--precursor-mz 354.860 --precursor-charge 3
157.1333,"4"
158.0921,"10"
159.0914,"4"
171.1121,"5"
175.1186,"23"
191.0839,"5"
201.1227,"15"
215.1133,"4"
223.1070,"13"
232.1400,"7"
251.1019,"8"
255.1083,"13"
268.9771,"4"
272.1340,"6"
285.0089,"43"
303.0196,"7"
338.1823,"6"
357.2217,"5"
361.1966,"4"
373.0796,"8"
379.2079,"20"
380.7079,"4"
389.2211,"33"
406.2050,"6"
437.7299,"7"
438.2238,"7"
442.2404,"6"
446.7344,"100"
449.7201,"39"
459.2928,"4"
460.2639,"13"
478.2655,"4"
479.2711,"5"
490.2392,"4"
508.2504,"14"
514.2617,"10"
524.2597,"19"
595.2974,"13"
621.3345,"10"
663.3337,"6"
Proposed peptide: GLDRIEFGR [0.99]
Intensity explained: 53%; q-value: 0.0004; Precursor neutral mass: 1061.558 Da; Order not fixed by the main ion series: G1-L2
Fragment assignments:
y1-NH3: 158.09
b2: 171.11
y1: 175.12
y2-NH3: 215.11
y2: 232.14
internal DR: 272.13
y3-H2O: 361.20
y3: 379.21
y6-NH3^2+: 380.71
y6^2+: 389.22
y7-H2O^2+: 437.73
y7-NH3^2+: 438.22
b4: 442.24
y7^2+: 446.73
y4-H2O: 490.24
y4: 508.25
internal DRIE: 514.26
y5: 621.33

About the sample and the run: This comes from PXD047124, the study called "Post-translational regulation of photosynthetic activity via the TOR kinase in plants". Species of origin: Nicotiana benthamiana. Experimental condition: material: leaf; treatment: AZD-8055 (TOR inhibitor); dose: 10 µM. Proteolysis: trypsin. Acquired on Q Exactive with HCD.